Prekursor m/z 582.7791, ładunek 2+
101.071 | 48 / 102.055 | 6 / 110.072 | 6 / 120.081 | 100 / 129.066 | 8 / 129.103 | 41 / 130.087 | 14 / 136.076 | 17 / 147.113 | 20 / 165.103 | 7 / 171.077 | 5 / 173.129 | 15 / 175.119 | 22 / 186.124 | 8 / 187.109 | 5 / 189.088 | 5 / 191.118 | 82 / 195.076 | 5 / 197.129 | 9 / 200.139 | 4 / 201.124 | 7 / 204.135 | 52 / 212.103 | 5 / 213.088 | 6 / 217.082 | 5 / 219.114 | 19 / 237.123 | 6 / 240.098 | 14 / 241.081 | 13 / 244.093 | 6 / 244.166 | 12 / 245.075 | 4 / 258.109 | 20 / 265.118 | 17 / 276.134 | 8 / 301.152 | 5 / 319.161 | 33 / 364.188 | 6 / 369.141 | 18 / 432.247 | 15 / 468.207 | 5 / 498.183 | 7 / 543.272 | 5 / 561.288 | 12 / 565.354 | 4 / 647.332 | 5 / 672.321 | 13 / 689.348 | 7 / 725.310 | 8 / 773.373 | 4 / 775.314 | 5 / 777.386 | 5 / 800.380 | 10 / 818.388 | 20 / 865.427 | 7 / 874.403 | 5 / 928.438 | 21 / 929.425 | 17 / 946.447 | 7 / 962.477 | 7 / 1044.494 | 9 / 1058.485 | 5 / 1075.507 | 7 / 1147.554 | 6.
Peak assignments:
147.113 y1
204.135 y2
319.161 y3
432.247 y4
561.288 y5
689.348 y6
818.388 y7
946.447 y8
219.114 b2
129.103 y1-H2O
130.087 y1-NH3
186.124 y2-H2O
187.109 y2-NH3
301.152 y3-H2O
672.321 y6-NH3
800.380 y7-H2O
928.438 y8-H2O
929.425 y8-NH3
1075.507 y9-H2O
191.118 a2
240.098 internal-QE-H2O
258.109 internal-QE
276.134 internal-FQ
101.071 immonium Q
102.055 immonium E
120.081 immonium F
Suggested sequence: AFQEQEIDGK (99%)
Mods: none
Elemental formula: C50H77N13O19
Precursor error: -1.9 ppm
Peptide ends: one end was not made by the enzyme
Order not shown by the fragments: A1-F2

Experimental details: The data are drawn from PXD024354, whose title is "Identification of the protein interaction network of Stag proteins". Organism: Homo sapiens. Sample details: strain: HCT116 RAD21-mAID-mClover OsTIR1; material: chromatin-bound protein immunoprecipitate. The protein sample was treated with trypsin for digestion. MS/MS acquired on Q Exactive. Peaks come from MaxQuant's processed lists, in which most multiply charged fragments are given as 1+.